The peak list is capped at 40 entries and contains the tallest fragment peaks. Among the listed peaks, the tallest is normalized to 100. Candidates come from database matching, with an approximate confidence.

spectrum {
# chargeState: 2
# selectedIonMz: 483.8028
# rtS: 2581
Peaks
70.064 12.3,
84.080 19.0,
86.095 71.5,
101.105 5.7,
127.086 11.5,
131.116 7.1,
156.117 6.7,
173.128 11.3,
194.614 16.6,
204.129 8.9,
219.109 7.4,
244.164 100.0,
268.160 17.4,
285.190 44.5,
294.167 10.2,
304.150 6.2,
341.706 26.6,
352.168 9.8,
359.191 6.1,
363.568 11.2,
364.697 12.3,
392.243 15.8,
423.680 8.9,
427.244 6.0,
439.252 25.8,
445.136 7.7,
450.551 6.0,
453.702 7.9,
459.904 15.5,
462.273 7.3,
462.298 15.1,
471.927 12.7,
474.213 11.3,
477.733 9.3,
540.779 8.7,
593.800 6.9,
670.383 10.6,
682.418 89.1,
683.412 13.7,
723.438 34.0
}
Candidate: no confident match

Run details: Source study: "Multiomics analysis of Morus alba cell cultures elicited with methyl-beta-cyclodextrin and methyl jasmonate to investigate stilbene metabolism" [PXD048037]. The sample was sourced from Morus alba. Sample conditions: material: suspension culture cells; extract: total protein, phenol extraction, tryptic digest. The proteins were cleaved with trypsin. Measured on 6550 iFunnel Q-TOF LC/MS (CID).